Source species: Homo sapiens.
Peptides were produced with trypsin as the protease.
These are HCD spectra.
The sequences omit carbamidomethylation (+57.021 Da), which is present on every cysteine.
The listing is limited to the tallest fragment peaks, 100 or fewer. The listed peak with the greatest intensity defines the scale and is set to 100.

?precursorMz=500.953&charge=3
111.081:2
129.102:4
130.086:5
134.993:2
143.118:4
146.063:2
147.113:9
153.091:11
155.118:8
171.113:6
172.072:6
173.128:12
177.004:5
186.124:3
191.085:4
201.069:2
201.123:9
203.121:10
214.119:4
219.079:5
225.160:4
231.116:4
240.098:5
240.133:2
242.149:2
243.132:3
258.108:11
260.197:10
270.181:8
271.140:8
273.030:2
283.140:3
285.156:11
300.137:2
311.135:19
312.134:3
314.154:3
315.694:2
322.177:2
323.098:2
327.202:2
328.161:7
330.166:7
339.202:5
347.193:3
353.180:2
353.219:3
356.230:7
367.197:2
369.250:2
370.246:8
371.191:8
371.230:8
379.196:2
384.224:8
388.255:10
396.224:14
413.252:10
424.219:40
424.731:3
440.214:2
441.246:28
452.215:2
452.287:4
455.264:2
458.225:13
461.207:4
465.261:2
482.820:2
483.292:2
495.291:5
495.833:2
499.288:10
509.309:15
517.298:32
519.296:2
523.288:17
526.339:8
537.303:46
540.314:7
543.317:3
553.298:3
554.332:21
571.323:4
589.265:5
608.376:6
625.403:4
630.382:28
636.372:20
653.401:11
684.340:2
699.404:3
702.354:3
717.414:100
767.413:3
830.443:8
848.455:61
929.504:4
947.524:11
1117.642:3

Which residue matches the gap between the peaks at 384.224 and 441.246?
The interval measures 57.022 and matches glycine (G), residue mass 57.021.

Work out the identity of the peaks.
- y(1)+, 147.11
- y(2)+, 260.20
- y(3)+, 388.26
- y(4)+, 517.30
- y(5)+, 630.38
- y(5)++, 315.69
- y(6)+, 717.41
- y(7)+, 848.46
- y(7)++, 424.73
- y(8)+, 947.52
- b(2)+, 171.11
- b(3)+, 285.16
- b(4)+, 384.22
- b(5)+, 441.25
- b(6)+, 554.33
- b(7)+, 653.40
- y(1)-H2O+, 129.10
- y(1)-NH3+, 130.09
- y(3)-H2O+, 370.25
- y(3)-NH3+, 371.23
- y(4)-H2O+, 499.29
- y(6)-H2O+, 699.40
- y(7)-H2O+, 830.44
- y(8)-H2O+, 929.50
- y(8)-H2O++, 465.26
- b(4)-NH3+, 367.20
- b(5)-NH3+, 424.22
- b(6)-NH3+, 537.30
- b(7)-NH3+, 636.37
- b(8)-NH3+, 767.41
- a(2)+, 143.12
- a(4)+, 356.23
- a(5)+, 413.25
- a(7)+, 625.40
- GN internal, 172.07
- SL-CO internal, 173.13
- NV-CO internal, 186.12
- MS-CO internal, 191.09
- MS-H2O internal, 201.07
- SL internal, 201.12
- VM-CO internal, 203.12
- NV internal, 214.12
- MS internal, 219.08
- VM internal, 231.12
- EQ-H2O internal, 240.10
- QI internal, 242.15
- LE internal, 243.13
- EQ internal, 258.11
- VGI internal, 270.18
- GNV internal, 271.14
- GNVG internal, 328.16
- SLE internal, 330.17
- LEQ-H2O internal, 353.18
- VGIV internal, 369.25
- LEQ internal, 371.19
- SLEQ internal, 458.23
- MSLE internal, 461.21

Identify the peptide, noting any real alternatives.
IGNVGIVMSLEQIK (secure)

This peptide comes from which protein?
WD repeat-containing protein 19 (WDR19, Q8NEZ3), residues 701 to 714.

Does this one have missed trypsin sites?
Missed sites: 0.

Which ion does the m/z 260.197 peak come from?
m/z 260.197 is assigned as y(2)+, that is, the last 2 residues (IK), charge 1+.

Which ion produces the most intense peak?
Ion: y(6)+. m/z: 717.414. Corresponds to the last 6 residues (SLEQIK), charge 1+.